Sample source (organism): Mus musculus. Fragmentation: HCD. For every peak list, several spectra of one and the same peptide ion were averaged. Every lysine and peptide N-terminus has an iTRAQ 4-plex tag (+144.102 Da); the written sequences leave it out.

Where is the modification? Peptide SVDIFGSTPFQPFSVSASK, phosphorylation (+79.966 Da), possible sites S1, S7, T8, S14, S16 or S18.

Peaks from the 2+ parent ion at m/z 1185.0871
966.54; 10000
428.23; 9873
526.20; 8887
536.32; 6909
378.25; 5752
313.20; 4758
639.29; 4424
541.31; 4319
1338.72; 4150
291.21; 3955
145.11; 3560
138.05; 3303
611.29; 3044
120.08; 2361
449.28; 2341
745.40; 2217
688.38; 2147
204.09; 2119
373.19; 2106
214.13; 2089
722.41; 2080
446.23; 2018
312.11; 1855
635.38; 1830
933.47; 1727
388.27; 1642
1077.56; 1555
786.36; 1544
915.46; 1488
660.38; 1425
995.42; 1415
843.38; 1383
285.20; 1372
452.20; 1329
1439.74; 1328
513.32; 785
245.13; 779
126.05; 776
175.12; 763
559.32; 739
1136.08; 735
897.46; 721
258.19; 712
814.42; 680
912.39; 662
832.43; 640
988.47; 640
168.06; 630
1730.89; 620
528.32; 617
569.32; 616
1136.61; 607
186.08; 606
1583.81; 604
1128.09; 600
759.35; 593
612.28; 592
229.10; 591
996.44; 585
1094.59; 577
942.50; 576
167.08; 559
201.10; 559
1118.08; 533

Compatible with b1 at 312.11, b3 at 526.20 and b4 at 639.29: S1. Not compatible: S7. The ions b1 at 312.11, b3 at 526.20 and b4 at 639.29 fit S1 and not T8. Ion evidence (b3 at 526.20, b4 at 639.29 and y8 at 966.54) fits S1, not S14. The modification resides on S1; written in full, S(+79.97)VDIFGSTPFQPFSVSASK.

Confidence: 99%
What each peak is: 120.08 (immonium F) | 145.11 (cleaved tag) | 245.13 (int. PF) | 291.21 (y1) | 312.11 (b1) | 313.20 (b2-H3PO4) | 373.19 (int. PFQ) | 378.25 (y2) | 428.23 (b3-H3PO4) | 449.28 (y3) | 526.20 (b3) | 536.32 (y4) | 541.31 (b4-H3PO4) | 611.29 (a4) | 635.38 (y5) | 639.29 (b4) | 688.38 (b5-H3PO4) | 722.41 (y6) | 745.40 (b6-H3PO4) | 786.36 (b5) | 832.43 (b7-H3PO4) | 843.38 (b6) | 912.39 (b7-H2O) | 933.47 (b8-H3PO4) | 966.54 (y8) | 1077.56 (y9-NH3) | 1094.59 (y9) | 1136.08 (precursor-H3PO4 2+) | 1338.72 (y11) | 1583.81 (y14) | 1730.89 (y15)